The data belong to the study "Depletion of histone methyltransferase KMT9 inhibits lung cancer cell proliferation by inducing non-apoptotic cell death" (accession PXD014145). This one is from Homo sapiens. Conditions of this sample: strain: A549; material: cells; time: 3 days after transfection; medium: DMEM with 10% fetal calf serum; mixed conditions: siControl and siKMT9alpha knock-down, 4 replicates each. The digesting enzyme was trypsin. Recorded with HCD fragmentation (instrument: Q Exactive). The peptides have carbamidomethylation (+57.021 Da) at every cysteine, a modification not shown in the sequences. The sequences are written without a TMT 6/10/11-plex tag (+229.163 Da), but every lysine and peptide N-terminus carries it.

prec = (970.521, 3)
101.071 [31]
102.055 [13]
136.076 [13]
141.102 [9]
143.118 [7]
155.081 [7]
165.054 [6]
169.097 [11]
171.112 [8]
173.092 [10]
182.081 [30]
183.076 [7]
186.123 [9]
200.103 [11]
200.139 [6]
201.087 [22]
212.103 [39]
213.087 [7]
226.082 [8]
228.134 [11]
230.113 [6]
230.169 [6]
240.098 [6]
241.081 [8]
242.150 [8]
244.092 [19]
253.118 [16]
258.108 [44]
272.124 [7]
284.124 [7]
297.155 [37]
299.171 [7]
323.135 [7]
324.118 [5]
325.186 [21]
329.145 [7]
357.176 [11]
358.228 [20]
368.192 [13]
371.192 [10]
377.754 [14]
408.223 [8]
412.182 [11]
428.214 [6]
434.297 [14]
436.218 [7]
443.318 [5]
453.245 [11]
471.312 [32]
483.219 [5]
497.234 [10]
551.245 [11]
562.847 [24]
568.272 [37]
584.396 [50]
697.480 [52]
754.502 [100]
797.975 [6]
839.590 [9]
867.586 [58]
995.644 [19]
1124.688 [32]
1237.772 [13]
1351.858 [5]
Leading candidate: QILLGIQELLNEPNIQDPAQAEAY (very likely, 90%)
Modifications: only the fixed ones; Calculated mass: 2908.5385 Da; Share of listed intensity explained: 87%; Backbone bonds with an ion: 11 of 23; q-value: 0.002; From protein: SUMO-conjugating enzyme UBC9 (UBE2I, P63279); Species: Homo sapiens; Precursor neutral mass: 2908.541 Da
Annotated peaks:
y1: 182.08
y2: 253.12
b1: 358.23
b2: 471.31
b3: 584.40
b4: 697.48
b5: 754.50
b6: 867.59
b7: 995.64
b8: 1124.69
b9: 1237.77
a2: 443.32
a6: 839.59
int(PA-CO): 141.10
int(LG-CO): 143.12
int(PA): 169.10
int(LG): 171.11
int(AE-CO): 173.09
int(AE-H2O): 183.08
int(AQ): 200.10
int(LN-CO): 200.14
int(AE): 201.09
int(PN): 212.10
int(DP): 213.09
int(NE-H2O): 226.08
int(LN): 228.13
int(QE-CO): 230.11
int(QE-H2O): 240.10
int(IQ): 242.15
int(NE): 244.09
int(QE): 258.11
int(AEA): 272.12
int(DPA): 284.12
int(PAQ): 297.16
int(GIQ): 299.17
int(PNI): 325.19
int(QAE): 329.15
int(LNE): 357.18
int(PAQA): 368.19
int(IQE): 371.19
int(QDPA): 412.18
int(GIQE): 428.21
int(PNIQ): 453.25
int(PAQAE): 497.23
int(PNIQD): 568.27
imm Q: 101.07
imm E: 102.06
imm Y: 136.08
tag ion: 230.17